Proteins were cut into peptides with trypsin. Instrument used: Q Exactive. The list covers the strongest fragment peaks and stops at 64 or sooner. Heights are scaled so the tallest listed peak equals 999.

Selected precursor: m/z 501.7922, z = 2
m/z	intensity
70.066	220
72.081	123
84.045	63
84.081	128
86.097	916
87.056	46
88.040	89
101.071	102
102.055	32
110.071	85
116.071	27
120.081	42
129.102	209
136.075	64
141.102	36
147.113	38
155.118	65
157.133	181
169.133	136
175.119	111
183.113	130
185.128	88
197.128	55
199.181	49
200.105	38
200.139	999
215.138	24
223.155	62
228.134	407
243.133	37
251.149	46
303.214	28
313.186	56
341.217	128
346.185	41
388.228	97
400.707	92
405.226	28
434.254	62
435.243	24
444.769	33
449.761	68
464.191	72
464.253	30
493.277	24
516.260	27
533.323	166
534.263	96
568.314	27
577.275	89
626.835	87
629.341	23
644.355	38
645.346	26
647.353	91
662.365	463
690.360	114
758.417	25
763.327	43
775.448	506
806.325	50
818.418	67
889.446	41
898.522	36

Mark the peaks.
- a2+, 200.139
- imm. L/I, 86.097
- y6+, 775.448
- y5+, 662.365
- b2+, 228.134
- y1-H2O+, 129.102
- y4+, 533.323
- imm. K-NH3, 84.081
- b3+, 341.217
- imm. V, 72.081
- y6++, 388.228
- imm. E-H2O, 84.045
- y3+, 434.254
- a1+, 87.056
- y1+, 147.113
- y5-H2O+, 644.355
- int IE, 243.133
- y7++, 444.769
- imm. E, 102.055
- y2+, 303.214
- int EVMR, 516.260
- y6-NH3+, 758.417
- int IE-CO, 215.138
- prec-NH3++, 493.277

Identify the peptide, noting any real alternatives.
NLIEVMRK (prob. 0.99)